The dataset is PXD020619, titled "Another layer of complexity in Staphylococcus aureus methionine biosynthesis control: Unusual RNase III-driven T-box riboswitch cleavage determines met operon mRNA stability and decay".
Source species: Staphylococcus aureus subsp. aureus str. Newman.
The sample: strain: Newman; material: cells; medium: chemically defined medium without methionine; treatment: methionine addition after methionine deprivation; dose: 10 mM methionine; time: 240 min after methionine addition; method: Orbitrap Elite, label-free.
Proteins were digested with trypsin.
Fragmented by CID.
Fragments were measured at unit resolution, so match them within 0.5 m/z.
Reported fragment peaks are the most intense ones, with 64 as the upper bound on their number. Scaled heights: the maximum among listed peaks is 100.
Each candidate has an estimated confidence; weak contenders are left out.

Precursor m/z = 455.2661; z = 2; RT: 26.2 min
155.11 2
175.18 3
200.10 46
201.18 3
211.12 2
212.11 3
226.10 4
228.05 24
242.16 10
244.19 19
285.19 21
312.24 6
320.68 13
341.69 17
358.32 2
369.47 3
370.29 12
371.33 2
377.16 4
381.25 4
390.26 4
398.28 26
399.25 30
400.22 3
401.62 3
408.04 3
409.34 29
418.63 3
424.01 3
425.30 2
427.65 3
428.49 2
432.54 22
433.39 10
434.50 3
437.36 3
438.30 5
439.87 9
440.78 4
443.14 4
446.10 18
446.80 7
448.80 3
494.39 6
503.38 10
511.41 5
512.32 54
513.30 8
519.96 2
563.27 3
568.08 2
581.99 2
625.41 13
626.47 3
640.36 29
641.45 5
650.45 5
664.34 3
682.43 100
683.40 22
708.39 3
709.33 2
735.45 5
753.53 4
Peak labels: 175.18 -> y1 | 200.10 -> a2 | 228.05 -> b2 | 285.19 -> b3 | 312.24 -> y2 | 341.69 -> y6++ | 370.29 -> a4 | 398.28 -> b4 | 399.25 -> y3 | 400.22 -> y3 isotope | 446.10 -> p-H2O++ | 511.41 -> b5 | 512.32 -> y4 | 513.30 -> y4 isotope | 625.41 -> y5 | 626.47 -> y5 isotope | 682.43 -> y6 | 683.40 -> y6 isotope | 735.45 -> b7
First choice: [Carbamidomethyl]-GLGIISHR [0.70]; else something unlisted [0.30]
Neutral mass: 908.518 Da